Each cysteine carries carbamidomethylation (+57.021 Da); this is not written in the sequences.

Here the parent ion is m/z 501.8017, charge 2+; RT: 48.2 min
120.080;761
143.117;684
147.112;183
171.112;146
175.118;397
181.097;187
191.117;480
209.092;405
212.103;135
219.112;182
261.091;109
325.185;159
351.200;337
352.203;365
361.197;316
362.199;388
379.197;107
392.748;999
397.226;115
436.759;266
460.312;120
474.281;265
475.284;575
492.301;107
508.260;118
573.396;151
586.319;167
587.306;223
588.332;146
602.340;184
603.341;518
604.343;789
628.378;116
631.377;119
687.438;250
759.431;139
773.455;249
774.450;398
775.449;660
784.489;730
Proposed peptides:
1. FAPNLITVK 99%
Calculated mass: 1001.5910 Da
Intensity explained: 32%
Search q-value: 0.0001
Precursor neutral mass: 1001.589 Da
Residues the ladder does not order: F1-A2, I6-V8
What each peak is: y7^2 (392.748) | imm F (120.080) | y7 (784.489) | a2 (191.117) | y6 (687.438) | y1 (147.112) | b2 (219.112) | internal PNL (325.185) | y5 (573.396) | y4 (460.312)

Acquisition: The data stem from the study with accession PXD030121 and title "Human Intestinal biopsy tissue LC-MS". Species sampled: Homo sapiens. Proteolysis: trypsin. Measured on Orbitrap Exploris 480 (HCD).